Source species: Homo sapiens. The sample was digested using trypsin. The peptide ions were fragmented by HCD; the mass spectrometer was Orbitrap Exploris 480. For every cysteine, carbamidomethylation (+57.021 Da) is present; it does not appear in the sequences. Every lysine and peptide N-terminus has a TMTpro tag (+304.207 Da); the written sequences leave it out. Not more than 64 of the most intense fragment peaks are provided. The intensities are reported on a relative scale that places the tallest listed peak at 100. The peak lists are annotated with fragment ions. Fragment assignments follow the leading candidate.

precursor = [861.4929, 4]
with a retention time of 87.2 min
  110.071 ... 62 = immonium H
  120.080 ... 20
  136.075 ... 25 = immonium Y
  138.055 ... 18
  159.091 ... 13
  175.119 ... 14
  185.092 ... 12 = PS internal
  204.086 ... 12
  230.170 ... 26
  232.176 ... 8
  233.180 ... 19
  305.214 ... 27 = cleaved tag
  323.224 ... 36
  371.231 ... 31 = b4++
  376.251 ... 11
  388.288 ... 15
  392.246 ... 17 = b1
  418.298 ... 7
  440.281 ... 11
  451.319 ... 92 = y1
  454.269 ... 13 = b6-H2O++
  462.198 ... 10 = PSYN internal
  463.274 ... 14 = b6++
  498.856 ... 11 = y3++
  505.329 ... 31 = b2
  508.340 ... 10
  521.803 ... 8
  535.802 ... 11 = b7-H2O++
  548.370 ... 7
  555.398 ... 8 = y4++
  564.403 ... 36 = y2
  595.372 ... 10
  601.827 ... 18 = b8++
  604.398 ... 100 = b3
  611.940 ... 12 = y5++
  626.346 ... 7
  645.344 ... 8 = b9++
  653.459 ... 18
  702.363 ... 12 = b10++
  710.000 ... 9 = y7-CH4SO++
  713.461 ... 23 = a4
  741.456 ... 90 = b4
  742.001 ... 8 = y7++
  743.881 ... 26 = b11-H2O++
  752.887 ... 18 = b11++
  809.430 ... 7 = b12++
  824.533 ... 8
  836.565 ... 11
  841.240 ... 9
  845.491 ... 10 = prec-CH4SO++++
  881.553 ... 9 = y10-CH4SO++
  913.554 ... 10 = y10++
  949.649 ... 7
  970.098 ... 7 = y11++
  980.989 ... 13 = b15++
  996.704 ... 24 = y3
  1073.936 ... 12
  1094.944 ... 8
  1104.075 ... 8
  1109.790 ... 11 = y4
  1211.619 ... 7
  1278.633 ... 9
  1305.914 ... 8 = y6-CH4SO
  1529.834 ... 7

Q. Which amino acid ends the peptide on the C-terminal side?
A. Lysine, i.e. K.

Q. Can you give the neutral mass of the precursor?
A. That works out to 3441.942 Da: (m/z − 1.00728) × 4.

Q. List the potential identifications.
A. SIVHPSYNSNTLNNDIM(+15.99)LIKLK
ID confidence: 99%